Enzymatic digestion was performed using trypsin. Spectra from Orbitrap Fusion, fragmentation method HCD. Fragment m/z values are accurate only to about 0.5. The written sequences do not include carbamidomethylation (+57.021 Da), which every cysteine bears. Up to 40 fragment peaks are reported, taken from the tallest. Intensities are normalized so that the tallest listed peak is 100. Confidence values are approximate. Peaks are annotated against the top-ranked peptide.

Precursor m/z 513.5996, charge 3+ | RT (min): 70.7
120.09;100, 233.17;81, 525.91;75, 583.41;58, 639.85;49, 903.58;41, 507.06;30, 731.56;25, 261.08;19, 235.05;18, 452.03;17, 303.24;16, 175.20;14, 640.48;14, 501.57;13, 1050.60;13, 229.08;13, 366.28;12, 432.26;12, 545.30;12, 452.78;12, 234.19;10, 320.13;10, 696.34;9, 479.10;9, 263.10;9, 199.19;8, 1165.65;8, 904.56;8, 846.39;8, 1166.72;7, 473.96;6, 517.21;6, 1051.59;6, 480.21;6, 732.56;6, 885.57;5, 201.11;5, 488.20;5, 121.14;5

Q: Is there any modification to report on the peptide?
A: No reportable modification.

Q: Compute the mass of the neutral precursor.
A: Applying (m/z − 1.00728) × 3 yields 1537.777 Da.

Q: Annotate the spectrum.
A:
imm F	120.09
a2	233.17
y9++	525.91
y10++	583.41
y11++	639.85
y8	903.58
y6	731.56
b2	261.08
y8++	452.03
y2	303.24
y1	175.20
y9	1050.60
y6++	366.28
y3	432.26
y4	545.30
y12++	696.34
y10	1165.65
y8 isotope	904.56
y7	846.39
y10 isotope	1166.72
y9 isotope	1051.59
y6 isotope	732.56
y8-H2O	885.57

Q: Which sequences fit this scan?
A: FLIDFGDGELEKR
Reliability: 99%

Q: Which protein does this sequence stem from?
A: Glucan biosynthesis protein G (BK022_26865, A0A1S1NSE8), residues 380 to 392.

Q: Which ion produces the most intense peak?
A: The peak at m/z 120.09 is imm F: the immonium ion of phenylalanine.

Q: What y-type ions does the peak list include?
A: y1, y2, y3, y4, y6, y7, y8, y9, y10, y11 and y12.